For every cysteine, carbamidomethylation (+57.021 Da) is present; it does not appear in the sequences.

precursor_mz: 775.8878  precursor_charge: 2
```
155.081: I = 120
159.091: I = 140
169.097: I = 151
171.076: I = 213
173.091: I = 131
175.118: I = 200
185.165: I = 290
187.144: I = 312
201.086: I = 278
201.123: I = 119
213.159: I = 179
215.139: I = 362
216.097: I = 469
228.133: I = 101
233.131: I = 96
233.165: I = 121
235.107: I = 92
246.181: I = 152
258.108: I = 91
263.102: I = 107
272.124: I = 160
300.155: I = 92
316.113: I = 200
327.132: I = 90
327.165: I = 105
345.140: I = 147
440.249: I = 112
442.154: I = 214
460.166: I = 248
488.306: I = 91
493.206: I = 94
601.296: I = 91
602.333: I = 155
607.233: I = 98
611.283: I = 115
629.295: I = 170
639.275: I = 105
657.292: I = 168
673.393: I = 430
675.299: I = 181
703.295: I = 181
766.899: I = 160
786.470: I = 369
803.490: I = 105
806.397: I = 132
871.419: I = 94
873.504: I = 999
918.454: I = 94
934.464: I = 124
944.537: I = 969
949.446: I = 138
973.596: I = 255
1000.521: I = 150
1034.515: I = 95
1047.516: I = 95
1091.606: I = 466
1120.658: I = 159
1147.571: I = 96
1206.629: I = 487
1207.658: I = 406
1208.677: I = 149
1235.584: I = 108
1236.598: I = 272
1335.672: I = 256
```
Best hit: SGAEDFASLANELVK
Confidence: confident, 99%
PTMs: none | Formula: C67H107N17O25 | Monoisotopic mass: 1549.7624 Da | Bonds covered: 9 of 14 | Measured neutral mass: 1549.761 Da
Interpreted peaks: [(173.091, "int. AE-CO"), (185.165, "int. LV-CO"), (201.086, "int. AE"), (201.123, "int. SL"), (213.159, "int. LV"), (216.097, "b3+"), (235.107, "int. DF-CO"), (246.181, "y2+"), (258.108, "int. GAE"), (263.102, "int. DF"), (316.113, "int. AED"), (327.132, "b4-H2O+"), (345.140, "b4+"), (442.154, "b5-H2O+"), (460.166, "b5+"), (488.306, "y4+"), (607.233, "b6+"), (673.393, "y6+"), (786.470, "y7+"), (873.504, "y8+"), (944.537, "y9+"), (1091.606, "y10+"), (1206.629, "y11+"), (1335.672, "y12+")]

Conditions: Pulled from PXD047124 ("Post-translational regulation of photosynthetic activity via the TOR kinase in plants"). The sample was obtained from Nicotiana benthamiana. Sample details: material: leaf; treatment: biotin labelling; extract: streptavidin enrichment of biotinylated proteins. Digestion: trypsin. MS2 spectra: HCD, acquired on Q Exactive.